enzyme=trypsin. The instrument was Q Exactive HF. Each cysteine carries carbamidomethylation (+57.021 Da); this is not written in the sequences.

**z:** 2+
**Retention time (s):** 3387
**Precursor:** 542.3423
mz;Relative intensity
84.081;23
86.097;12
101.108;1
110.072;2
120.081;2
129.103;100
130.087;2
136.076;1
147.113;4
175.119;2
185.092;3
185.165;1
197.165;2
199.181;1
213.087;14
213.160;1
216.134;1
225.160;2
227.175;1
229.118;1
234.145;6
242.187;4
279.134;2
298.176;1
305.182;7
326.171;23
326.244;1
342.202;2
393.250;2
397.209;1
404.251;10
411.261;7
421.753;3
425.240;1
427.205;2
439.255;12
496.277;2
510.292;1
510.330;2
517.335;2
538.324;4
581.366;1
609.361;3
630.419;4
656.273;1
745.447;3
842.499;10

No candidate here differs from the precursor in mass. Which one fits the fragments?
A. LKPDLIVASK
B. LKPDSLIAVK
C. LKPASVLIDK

Choice A, LKPDLIVASK. The b and y ions that match come to 10 for A, 6 for B and 5 for C.

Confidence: 99%
Ion assignments: {"y1": 147.11, "y2": 234.15, "y3": 305.18, "y4": 404.25, "y5": 517.34, "y6": 630.42, "y7": 745.45, "y8": 842.50, "y8^2+": 421.75, "b2": 242.19, "y1-H2O": 129.10, "y1-NH3": 130.09, "y2-H2O": 216.13, "b2-NH3": 225.16, "internal PDL": 326.17, "internal LIV": 326.24, "internal DLI": 342.20, "internal PDLI": 439.26, "internal PDLIV": 538.32, "internal PDLIVA": 609.36, "imm K-NH3": 84.08, "imm L/I": 86.10, "imm K": 101.11}